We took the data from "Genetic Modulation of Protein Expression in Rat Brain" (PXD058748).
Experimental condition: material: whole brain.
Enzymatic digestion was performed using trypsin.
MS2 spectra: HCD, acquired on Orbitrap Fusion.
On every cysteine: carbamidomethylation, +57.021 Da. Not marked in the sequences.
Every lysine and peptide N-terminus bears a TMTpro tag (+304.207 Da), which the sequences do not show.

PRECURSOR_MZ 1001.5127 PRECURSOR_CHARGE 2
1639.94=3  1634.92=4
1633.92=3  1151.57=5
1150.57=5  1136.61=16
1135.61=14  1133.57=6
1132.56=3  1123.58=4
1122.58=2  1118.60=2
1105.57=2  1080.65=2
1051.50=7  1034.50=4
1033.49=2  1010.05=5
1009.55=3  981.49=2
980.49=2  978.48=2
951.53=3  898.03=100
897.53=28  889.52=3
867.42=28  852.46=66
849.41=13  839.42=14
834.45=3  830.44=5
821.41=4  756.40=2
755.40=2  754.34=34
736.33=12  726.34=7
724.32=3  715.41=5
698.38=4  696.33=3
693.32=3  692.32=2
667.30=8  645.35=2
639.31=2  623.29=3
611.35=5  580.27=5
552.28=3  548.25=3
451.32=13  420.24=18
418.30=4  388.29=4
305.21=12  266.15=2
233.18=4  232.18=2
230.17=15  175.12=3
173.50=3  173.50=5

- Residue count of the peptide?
  Length: 13 residues.

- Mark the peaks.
  - 451.32: y1+
- 611.35: y2+
- 698.38: y3+
- 755.40: y4+
- 852.46: y5+
- 951.53: y6+
- 1135.61: y8+
- 420.24: b1+
- 580.27: b2+
- 667.30: b3+
- 754.34: b4+
- 867.42: b5+
- 1051.50: b7+
- 1150.57: b8+
- 834.45: y5-H2O+
- 736.33: b4-H2O+
- 849.41: b5-H2O+
- 1033.49: b7-H2O+
- 1132.56: b8-H2O+
- 552.28: a2+
- 639.31: a3+
- 726.34: a4+
- 839.42: a5+
- 1122.58: a8+
- 305.21: tag ion
- 1136.61: y8+ isotope
- 1151.57: b8+ isotope

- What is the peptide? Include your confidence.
  DCSSIPSVPGSCK
Reliability: confident, 99%

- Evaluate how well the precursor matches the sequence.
  m/z (calc) = 1001.5151; error = -2.4 ppm.